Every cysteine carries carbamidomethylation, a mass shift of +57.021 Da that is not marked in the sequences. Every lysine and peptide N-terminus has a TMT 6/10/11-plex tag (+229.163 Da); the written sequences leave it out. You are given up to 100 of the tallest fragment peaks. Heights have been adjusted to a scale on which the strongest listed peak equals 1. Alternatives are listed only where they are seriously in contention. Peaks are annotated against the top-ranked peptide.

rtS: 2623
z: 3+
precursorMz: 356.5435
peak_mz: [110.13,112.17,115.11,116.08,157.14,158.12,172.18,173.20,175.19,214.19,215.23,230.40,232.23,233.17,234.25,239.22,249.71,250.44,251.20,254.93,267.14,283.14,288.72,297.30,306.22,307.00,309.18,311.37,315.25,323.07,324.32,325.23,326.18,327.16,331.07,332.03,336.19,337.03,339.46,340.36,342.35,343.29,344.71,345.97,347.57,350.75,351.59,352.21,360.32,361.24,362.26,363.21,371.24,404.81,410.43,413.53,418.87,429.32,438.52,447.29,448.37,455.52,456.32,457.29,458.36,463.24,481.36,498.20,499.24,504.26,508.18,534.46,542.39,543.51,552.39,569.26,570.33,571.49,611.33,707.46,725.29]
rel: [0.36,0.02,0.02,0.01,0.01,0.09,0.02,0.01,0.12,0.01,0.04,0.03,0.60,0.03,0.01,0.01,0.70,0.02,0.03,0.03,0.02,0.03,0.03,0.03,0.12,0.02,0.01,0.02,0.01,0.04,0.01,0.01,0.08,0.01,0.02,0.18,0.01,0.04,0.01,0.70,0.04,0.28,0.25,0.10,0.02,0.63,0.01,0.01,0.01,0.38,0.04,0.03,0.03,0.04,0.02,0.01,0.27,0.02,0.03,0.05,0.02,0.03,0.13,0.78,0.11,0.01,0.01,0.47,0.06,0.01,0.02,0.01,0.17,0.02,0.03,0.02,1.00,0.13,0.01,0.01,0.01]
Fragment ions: Imm-H (110.13) | y1-NH3 (158.12) | y1 (175.19) | y2-NH3 (215.23) | y2 (232.23) | y4^2 (249.71) | y5^2 (306.22) | b1 (343.29) | precursor-H2O^3 (350.75) | y3 (361.24) | y3 M+1 (362.26) | b5^2 (418.87) | b6^2 (447.29) | b2 (457.29) | b2 M+1 (458.36) | y4 (498.20) | y4 M+1 (499.24) | a3 (542.39) | b3-H2O (552.39) | b3 (570.33) | b3 M+1 (571.49)
Plausible peptides:
1. LNLHEGR - 99%
Modified residues: only the fixed ones
Elemental formula: C43[13C]4H79N14[15N]O13
Matched intensity: 72%
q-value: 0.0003
Species: Paratrimastix pyriformis
Observed mass: 1066.609 Da

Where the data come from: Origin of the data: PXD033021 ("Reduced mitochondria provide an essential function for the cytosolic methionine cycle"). Origin (species): Paratrimastix pyriformis. The sample: material: cells; tmt channels: differential centrifugation subcellular fractions (LOPIT). The digesting enzyme was trypsin. Which instrument and fragmentation? Orbitrap Fusion and CID. Fragment tolerance: 0.5 m/z.